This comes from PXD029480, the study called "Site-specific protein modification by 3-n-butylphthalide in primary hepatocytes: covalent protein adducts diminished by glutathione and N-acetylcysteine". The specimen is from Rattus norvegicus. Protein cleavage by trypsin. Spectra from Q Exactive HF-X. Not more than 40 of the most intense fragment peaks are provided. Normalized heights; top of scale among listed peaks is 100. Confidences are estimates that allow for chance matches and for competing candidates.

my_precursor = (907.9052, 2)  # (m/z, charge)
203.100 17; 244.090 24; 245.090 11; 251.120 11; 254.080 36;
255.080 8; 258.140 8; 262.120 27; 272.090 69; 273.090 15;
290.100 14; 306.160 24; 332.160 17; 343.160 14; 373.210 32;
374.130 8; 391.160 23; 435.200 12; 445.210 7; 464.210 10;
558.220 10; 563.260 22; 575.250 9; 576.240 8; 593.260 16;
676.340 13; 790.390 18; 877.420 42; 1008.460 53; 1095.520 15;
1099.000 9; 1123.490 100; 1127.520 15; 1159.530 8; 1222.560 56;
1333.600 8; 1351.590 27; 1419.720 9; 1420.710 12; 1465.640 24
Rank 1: TTFNEVDMSNIQEMR
Confidence: firm
Formula: C74H119N21O28S2; Precursor error: -0.9 ppm; Bond coverage: 12 of 14; Organism: Rattus norvegicus; Precursor neutral mass: 1813.796 Da; Residues the ladder does not order: M14-R15
Peaks accounted for:
203.100 17 "b2"; 244.090 24 "?"; 245.090 11 "?"; 251.120 11 "?"; 254.080 36 "?";
255.080 8 "?"; 258.140 8 "?"; 262.120 27 "internal-FN"; 272.090 69 "?"; 273.090 15 "?";
290.100 14 "?"; 306.160 24 "y2"; 332.160 17 "b3-H2O"; 343.160 14 "internal-NEV"; 373.210 32 "?";
374.130 8 "?"; 391.160 23 "internal-FNE"; 435.200 12 "y3"; 445.210 7 "?"; 464.210 10 "b4";
558.220 10 "?"; 563.260 22 "y4"; 575.250 9 "b5-H2O"; 576.240 8 "b5-NH3"; 593.260 16 "b5";
676.340 13 "y5"; 790.390 18 "y6"; 877.420 42 "y7"; 1008.460 53 "y8"; 1095.520 15 "?";
1099.000 9 "?"; 1123.490 100 "y9"; 1127.520 15 "?"; 1159.530 8 "?"; 1222.560 56 "y10";
1333.600 8 "y11-H2O"; 1351.590 27 "y11"; 1419.720 9 "?"; 1420.710 12 "?"; 1465.640 24 "y12"